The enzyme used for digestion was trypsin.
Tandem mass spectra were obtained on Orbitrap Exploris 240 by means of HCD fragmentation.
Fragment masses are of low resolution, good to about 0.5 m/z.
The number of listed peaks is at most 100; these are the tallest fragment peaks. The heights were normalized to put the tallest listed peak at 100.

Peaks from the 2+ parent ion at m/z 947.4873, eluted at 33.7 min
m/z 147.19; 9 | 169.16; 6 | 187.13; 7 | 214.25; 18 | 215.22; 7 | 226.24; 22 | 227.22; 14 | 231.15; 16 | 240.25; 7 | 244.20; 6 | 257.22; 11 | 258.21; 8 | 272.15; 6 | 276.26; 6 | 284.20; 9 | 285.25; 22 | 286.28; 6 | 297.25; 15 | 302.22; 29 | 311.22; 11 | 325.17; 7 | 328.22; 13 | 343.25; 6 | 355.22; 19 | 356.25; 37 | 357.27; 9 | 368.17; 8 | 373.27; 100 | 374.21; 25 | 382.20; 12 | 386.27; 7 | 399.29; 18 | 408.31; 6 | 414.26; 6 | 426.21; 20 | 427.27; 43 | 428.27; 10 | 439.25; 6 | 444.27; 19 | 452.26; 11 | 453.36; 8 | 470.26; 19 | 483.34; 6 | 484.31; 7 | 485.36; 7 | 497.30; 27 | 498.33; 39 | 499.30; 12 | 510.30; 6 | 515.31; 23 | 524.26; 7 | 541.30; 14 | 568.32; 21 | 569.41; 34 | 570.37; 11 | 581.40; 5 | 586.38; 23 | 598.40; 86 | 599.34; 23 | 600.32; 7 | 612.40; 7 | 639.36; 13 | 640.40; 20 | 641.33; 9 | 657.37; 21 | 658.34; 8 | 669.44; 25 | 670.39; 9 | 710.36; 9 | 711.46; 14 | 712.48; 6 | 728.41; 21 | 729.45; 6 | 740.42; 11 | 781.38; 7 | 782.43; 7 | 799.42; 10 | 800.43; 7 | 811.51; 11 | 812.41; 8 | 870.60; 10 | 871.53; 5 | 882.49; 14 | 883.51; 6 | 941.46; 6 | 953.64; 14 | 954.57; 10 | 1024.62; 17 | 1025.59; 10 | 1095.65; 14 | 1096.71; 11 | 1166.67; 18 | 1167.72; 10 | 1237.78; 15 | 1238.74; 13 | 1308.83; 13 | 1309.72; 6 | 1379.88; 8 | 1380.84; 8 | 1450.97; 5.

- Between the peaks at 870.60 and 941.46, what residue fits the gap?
  The difference is 70.86, which corresponds to alanine (A), residue mass 71.04.

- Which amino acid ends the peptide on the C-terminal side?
  Residue: lysine (K).

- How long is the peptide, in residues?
  22 residues long.

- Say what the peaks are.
  y1 (147.19), y2 (276.26), y5 (598.40), y6 (669.44), y7 (740.42), y8 (811.51), y9 (882.49), y10 (953.64), y11 (1024.62), y12 (1095.65), y13 (1166.67), y14 (1237.78), y15 (1308.83), y16 (1379.88), y17 (1450.97), b2 (231.15), b3 (302.22), b5 (444.27), b6 (515.31), b7 (586.38), b8 (657.37), b9 (728.41), b10 (799.42), b11 (870.60), b12 (941.46), y3-NH3 (356.25), y4-H2O (483.34), y4-NH3 (484.31), y5-NH3 (581.40), b3-H2O (284.20), b5-H2O (426.21), b6-H2O (497.30), b7-H2O (568.32), b8-H2O (639.36), b9-H2O (710.36), b10-H2O (781.38), b10-NH3 (782.43), b4-H2O or y3-H2O (355.22), y3 or b4 (373.27), y3-NH3 iso1 (357.27), y5 iso1 (599.34), b8 iso1 (658.34), y6 iso1 (670.39), b9 iso1 (729.45), b11 iso1 (871.53), y9 iso1 (883.51), y10 iso1 (954.57), y11 iso1 (1025.59), y12 iso1 (1096.71), y13 iso1 (1167.72), y14 iso1 (1238.74), y15 iso1 (1309.72), y16 iso1 (1380.84)

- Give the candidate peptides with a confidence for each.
  TEAAAAAAAAAAAAAAAPQPEK
Conf.: firm

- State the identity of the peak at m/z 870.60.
  m/z 870.60 is due to b11, that is, the first 11 residues (TEAAAAAAAAA), charge 1+.

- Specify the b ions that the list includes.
  b2, b3, b5, b6, b7, b8, b9, b10, b11 and b12.